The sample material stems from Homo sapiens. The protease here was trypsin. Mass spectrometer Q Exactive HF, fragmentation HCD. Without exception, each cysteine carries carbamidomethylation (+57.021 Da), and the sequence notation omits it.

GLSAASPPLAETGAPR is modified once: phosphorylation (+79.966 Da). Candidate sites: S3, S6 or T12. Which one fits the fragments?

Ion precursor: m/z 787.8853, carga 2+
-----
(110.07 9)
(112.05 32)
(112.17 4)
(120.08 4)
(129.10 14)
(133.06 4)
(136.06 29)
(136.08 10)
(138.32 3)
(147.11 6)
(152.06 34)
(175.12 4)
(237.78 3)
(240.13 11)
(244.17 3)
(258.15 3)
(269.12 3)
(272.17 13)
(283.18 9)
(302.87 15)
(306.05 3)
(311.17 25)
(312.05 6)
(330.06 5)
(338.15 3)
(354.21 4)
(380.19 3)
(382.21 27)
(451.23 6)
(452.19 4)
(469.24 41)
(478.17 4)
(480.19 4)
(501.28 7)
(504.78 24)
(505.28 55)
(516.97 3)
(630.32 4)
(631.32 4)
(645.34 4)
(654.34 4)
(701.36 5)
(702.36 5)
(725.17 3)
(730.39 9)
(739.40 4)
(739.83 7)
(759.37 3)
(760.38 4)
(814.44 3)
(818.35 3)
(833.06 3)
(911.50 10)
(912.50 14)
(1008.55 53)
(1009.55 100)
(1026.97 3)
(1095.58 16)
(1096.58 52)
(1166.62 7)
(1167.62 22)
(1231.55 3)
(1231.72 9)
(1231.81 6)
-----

ion(s): b5 at 480.19, y11 at 1095.58 and y12 at 1166.62 | fits: S3 | does not fit: S6. Looking at y10(2+) at 504.78, y10 at 1008.55 and y11 at 1095.58, the match is with S3, not with T12. The modification lies on S3, hence GLS[Phospho]AASPPLAETGAPR.

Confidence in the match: firm, 99%
Matched peaks: y1 +R at 175.12 | y2 +P at 272.17 | y5 +TGA at 501.28 | y6 +E at 630.32 | y7 +A at 701.36 | y8 +L at 814.44 | y9 +P at 911.50 | y10 +P at 1008.55 | y10(2+) at 504.78 | y11 +S at 1095.58 | y12 +A at 1166.62 | y15(2+) +LS[Phospho]A at 759.37 | b5 at 480.19 | b3-H3PO4 at 240.13 | b4-H3PO4 at 311.17 | b5-H3PO4 at 382.21 | b6-H3PO4 at 469.24 | a5 at 452.19